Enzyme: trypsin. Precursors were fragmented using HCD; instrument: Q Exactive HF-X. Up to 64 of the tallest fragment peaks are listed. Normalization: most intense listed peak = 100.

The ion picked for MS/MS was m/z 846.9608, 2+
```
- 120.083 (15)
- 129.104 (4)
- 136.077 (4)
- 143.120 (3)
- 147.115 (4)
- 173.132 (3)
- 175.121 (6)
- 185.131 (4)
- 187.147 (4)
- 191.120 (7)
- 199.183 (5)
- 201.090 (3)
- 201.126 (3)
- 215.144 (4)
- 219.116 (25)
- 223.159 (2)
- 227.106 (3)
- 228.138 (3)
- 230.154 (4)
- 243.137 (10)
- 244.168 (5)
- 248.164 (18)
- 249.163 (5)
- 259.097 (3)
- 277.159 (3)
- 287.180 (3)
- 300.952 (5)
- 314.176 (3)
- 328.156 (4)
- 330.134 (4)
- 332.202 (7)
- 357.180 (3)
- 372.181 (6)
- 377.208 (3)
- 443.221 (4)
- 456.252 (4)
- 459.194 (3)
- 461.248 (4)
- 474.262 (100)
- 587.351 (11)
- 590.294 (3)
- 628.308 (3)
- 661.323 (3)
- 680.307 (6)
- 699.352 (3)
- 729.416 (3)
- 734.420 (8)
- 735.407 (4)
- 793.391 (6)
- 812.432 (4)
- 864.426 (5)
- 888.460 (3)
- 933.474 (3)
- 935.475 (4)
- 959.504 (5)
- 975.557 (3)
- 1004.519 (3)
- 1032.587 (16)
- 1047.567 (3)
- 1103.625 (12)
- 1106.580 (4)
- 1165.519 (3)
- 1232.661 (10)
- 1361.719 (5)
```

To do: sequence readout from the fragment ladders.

The neutral mass of the precursor (m/z 846.9608, 2+) is 1691.907 Da.

The y-ion series, read from the C-terminus, with a start of 19.018 (water plus a proton):
y1 147.115: +128.097 = K
y2 248.164: +101.049 = T
y3 377.208: +129.044 = E
y4 474.262: +97.054 = P
y5 587.351: +113.089 = L/I
y6 734.420: +147.069 = F
y8 975.557: +241.137 = a gap, perhaps L/I + Q
y9 1032.587: +57.030 = G
y10 1103.625: +71.038 = A
y11 1232.661: +129.036 = E
y12 1361.719: +129.058 = E
Going from the last y ion to the whole peptide (MH+): 331.20 = a stretch that the mass alone does not identify

b-ion ladder, read starting at the N-terminus, from a single proton (1.007):
b2 219.116: +218.109 = a gap, perhaps A + F
b3 332.202: +113.086 = L/I
b4 461.248: +129.046 = E
b5 590.294: +129.046 = E
b6 661.323: +71.029 = A
b? 959.504: +298.181 = a stretch that the mass alone does not identify
b? 1106.580: +147.076 = F

What the steps support is {218.109}LEEAG{241.137}FLPETK; they leave the rest open. L = Leu or Ile.

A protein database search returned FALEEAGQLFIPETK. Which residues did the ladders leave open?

The gap of 218.109 is FA, calculated 218.106.
The gap of 241.137 is QL, calculated 241.143.
Peptide mass: 1691.877 Da (calculated).

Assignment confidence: firm
Explained peaks:
- 120.08: imm. F
- 129.10: y1-H2O
- 147.12: y1
- 185.13: AL internal
- 191.12: a2
- 201.09: EA internal
- 215.14: LE-CO internal
- 219.12: b2
- 227.11: PE internal
- 230.15: y2-H2O
- 243.14: LE internal
- 248.16: y2
- 259.10: EE internal
- 314.18: ALE internal
- 328.16: PET internal
- 330.13: EEA internal
- 332.20: b3
- 372.18: LEE internal
- 377.21: y3
- 443.22: ALEE internal
- 456.25: y4-H2O
- 461.25: b4
- 474.26: y4
- 587.35: y5
- 590.29: b5
- 661.32: b6
- 734.42: y6
- 959.50: b9
- 975.56: y8
- 1032.59: y9
- 1103.63: y10
- 1106.58: b10
- 1232.66: y11
- 1361.72: y12